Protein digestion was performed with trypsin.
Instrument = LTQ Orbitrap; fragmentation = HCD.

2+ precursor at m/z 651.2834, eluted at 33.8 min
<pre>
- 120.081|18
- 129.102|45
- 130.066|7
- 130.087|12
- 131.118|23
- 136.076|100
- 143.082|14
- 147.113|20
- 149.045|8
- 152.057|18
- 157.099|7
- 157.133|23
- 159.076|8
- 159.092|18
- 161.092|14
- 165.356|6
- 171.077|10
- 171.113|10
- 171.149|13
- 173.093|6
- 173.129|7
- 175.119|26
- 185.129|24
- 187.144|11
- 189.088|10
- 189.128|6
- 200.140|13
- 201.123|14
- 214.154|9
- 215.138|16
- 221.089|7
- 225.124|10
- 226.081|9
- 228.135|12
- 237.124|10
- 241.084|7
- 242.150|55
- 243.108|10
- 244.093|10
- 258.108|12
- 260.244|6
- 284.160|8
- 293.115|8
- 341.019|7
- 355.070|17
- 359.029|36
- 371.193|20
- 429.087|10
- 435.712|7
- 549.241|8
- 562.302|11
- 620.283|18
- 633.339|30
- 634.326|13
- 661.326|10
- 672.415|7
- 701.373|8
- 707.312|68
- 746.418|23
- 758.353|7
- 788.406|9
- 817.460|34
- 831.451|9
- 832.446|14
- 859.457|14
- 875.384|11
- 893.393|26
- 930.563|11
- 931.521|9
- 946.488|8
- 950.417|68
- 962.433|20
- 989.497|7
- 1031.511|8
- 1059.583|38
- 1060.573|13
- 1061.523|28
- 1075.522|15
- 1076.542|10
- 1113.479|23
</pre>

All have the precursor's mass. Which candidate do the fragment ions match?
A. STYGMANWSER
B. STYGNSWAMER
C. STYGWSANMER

C fits best. In terms of matched b and y ions, the counts are 5 for A, 5 for B and 8 for C.

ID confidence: firm
Peak identities: imm. Y 136.076 | imm. W 159.092 | a2 161.092 | b2-H2O 171.077 | y1 175.119 | b2 189.088 | y4 549.241 | y5 620.283 | y6 707.312 | y7-H2O 875.384 | y7 893.393 | y8 950.417 | y9 1113.479